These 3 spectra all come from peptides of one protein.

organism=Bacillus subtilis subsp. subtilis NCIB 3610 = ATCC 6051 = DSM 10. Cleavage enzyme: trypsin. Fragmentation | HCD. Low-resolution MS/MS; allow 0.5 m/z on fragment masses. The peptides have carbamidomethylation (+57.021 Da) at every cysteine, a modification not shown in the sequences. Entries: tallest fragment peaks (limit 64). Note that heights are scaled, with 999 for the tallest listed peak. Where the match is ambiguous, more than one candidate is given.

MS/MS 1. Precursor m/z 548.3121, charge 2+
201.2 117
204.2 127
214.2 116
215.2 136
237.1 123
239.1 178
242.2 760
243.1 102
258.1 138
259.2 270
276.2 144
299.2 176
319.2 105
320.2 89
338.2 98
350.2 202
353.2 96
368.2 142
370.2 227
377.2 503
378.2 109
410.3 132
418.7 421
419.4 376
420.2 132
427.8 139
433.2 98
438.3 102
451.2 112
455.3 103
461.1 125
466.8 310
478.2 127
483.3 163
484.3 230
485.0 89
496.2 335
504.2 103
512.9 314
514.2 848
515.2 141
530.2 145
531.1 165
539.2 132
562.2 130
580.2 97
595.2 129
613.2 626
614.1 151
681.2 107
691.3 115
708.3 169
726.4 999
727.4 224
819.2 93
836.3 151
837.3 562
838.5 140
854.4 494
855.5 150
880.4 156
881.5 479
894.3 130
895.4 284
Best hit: AGLQLVHTEK (prob. 99%)
Fragment assignments: 214.2 (a3) | 242.2 (b3) | 258.1 (y2-H2O) | 276.2 (y2) | 353.2 (b4-NH3) | 370.2 (b4) | 377.2 (y3) | 378.2 (y3 13C) | 427.8 (y7^2+) | 483.3 (b5) | 484.3 (y8^2+) | 496.2 (y4-H2O) | 512.9 (y9^2+) | 514.2 (y4) | 515.2 (y4 13C) | 539.2 (prec-H2O^2+) | 595.2 (y5-H2O) | 613.2 (y5) | 614.1 (y5 13C) | 726.4 (y6) | 727.4 (y6 13C) | 854.4 (y7) | 855.5 (y7 13C)

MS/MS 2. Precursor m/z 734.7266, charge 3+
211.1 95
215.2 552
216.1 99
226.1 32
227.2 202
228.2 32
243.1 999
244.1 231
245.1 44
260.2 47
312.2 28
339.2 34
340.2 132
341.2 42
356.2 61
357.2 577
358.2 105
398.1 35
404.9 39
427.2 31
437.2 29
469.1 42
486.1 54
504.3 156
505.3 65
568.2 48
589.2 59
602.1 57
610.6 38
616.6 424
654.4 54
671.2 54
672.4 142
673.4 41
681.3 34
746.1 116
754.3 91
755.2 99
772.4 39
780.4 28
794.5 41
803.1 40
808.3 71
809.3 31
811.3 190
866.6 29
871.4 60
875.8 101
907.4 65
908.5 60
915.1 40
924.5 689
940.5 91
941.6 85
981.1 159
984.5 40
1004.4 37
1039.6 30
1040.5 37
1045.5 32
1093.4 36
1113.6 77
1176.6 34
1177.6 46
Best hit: IELPELSEDHVWHLFPIK (prob. 99%)
Fragment assignments: 215.2 (a2) | 227.2 (b4^2+) | 243.1 (b2) | 260.2 (y2) | 340.2 (y3-NH3) | 356.2 (b3) | 357.2 (y3) | 358.2 (y3 13C) | 504.3 (y4) | 505.3 (y4 13C) | 616.6 (y15^3+) | 754.3 (y12^2+ or y6) | 811.3 (y13^2+) | 875.8 (y14^2+) | 924.5 (y15^2+) | 940.5 (y7) | 1039.6 (y8) | 1176.6 (y9)

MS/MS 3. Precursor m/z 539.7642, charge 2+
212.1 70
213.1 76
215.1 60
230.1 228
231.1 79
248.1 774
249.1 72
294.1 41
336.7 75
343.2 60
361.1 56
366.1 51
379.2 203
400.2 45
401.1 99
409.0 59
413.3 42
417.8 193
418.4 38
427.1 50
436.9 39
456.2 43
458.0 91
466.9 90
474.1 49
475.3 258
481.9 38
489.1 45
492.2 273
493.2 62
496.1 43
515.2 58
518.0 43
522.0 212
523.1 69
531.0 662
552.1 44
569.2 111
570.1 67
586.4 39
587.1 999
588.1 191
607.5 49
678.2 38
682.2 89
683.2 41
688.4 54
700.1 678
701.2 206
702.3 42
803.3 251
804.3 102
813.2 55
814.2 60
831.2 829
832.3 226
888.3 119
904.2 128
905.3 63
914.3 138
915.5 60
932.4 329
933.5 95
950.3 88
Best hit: EDRADIMTK (prob. 99%)
Fragment assignments: 230.1 (y2-H2O) | 248.1 (y2) | 361.1 (y3-H2O) | 379.2 (y3) | 401.1 (b3) | 417.8 (y7^2+) | 474.1 (y4-H2O) | 475.3 (y8^2+) | 492.2 (y4) | 493.2 (y4 13C) | 531.0 (prec-H2O^2+) | 569.2 (b5-H2O) | 587.1 (b5) | 588.1 (b5 13C) | 678.2 (y6) | 682.2 (b6-H2O) | 700.1 (b6) | 701.2 (b6 13C) | 803.3 (a7) | 814.2 (b7-NH3) | 831.2 (b7) | 832.3 (b7 13C) | 914.3 (b8-H2O) | 915.5 (b8-H2O 13C) | 932.4 (b8) | 933.5 (b8 13C)

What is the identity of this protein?
3-oxo-glucose-6-phosphate:glutamate aminotransferase (ntdA, O07566).

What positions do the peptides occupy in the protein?
IELPELSEDHVWHLFPIK (337-354), EDRADIMTK (358-366), AGLQLVHTEK (396-405).

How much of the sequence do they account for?
Out of 441 residues, 37; that is 8%.